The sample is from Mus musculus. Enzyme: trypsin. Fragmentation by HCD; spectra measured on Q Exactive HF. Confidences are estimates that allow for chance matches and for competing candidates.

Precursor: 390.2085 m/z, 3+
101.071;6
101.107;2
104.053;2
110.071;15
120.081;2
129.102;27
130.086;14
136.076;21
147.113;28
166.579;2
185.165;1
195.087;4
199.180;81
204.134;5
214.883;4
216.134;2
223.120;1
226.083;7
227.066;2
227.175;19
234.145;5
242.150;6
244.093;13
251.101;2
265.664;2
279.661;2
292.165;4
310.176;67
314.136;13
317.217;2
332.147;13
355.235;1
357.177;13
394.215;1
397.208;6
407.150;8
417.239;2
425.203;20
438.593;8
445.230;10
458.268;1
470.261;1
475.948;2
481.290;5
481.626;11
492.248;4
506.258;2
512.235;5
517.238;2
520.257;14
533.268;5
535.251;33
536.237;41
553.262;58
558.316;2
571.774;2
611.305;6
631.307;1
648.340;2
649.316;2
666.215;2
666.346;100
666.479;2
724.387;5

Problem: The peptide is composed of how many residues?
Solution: Peptide length = 10 residues.

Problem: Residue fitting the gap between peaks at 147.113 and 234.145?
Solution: Between the peaks lies a gap of 87.032, matching serine (S), for which the residue mass is 87.032.

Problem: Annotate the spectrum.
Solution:
imm K 101.11
imm H 110.07
y1-H2O 129.10
y1-NH3 130.09
imm Y 136.08
y1 147.11
b3++ 166.58
b2 195.09
y2-H2O 216.13
b4++ 223.12
y2 234.15
b5++ 279.66
b3-H2O 314.14
b3 332.15
y3 397.21
a4 417.24
b4 445.23
y4 512.24
b5 558.32
y5 611.31
y6 724.39

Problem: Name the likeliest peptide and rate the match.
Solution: HGHILVDYSK
Confidence in the match: almost certain
Other candidates: -

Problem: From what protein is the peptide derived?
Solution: Glucose-6-phosphate isomerase (Gpi, P06745), residues 48 to 57 (not unique: other genes encoding it, 1).

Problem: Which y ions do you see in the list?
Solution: y1, y2, y3, y4, y5 and y6.

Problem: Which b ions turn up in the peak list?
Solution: b2, b3, b4 and b5.